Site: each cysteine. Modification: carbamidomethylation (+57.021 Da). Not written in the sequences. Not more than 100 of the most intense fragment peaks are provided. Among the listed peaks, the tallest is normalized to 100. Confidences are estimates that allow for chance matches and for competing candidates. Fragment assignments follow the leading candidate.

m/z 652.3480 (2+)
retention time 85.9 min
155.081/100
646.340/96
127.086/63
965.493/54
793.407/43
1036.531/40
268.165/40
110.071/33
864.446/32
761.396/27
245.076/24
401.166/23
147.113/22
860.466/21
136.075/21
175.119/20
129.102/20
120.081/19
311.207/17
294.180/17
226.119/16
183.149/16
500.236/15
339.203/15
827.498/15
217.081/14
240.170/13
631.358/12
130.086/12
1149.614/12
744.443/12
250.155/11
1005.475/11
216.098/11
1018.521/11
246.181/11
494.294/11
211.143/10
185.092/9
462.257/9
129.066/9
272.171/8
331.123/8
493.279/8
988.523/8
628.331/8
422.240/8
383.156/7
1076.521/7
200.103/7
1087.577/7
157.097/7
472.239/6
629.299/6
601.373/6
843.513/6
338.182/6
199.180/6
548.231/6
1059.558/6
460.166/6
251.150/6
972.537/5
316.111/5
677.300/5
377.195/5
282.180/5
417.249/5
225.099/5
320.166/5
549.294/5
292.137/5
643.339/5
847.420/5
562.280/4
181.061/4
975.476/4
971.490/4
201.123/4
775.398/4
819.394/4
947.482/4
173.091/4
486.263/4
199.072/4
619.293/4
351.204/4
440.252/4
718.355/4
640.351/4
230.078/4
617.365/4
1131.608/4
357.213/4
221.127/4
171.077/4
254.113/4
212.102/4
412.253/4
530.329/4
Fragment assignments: y1 +K 147.113 | y2 +V 246.181 | y4 +SE 462.257 | y6 +PS 646.340 | y7 +F 793.407 | y8 +A 864.446 | y9 +T 965.493 | y10 +A 1036.531 | y11 +L 1149.614 | b2 +GP 155.081 | b3 +L 268.165 | b4 +A 339.203 | b5 +T 440.252 | y1-18 129.102 | y1-17 130.086 | y3-18 357.213 | y6-18 628.331 | y7-18 775.398 | y8-17 847.420 | y9-18 947.482 | y10-18 1018.521 | y11-18 1131.608 | b3-18 250.155 | b5-18 422.240 | b6-18 493.279 | b7-18 640.351 | a2 127.086 | a3 240.170 | a4 311.207 | a5 412.253 | parent-18^2 643.339 | internal PS-28 157.097 | internal AT 173.091 | internal PL-28 183.149 | internal PS 185.092 | internal SE-18 199.072 | internal PL 211.143 | internal SE 217.081 | internal PLA 282.180 | internal PSSE 401.166 | internal PSSEV 500.236 | immonium F 120.081
Sequence: GPLATAFPSSEVK
Est. probability: 99%
PTMs: none
Chemical formula: C59H94N14O19
Calculated monoisotopic mass: 1302.6820 Da
Share of listed intensity explained: 63%
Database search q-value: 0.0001
Precursor neutral mass: 1302.681 Da

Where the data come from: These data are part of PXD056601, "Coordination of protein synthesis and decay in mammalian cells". Organism of origin: Mus musculus. Proteins were proteolysed with trypsin. Fragmentation: HCD; instrument: Orbitrap Exploris 480.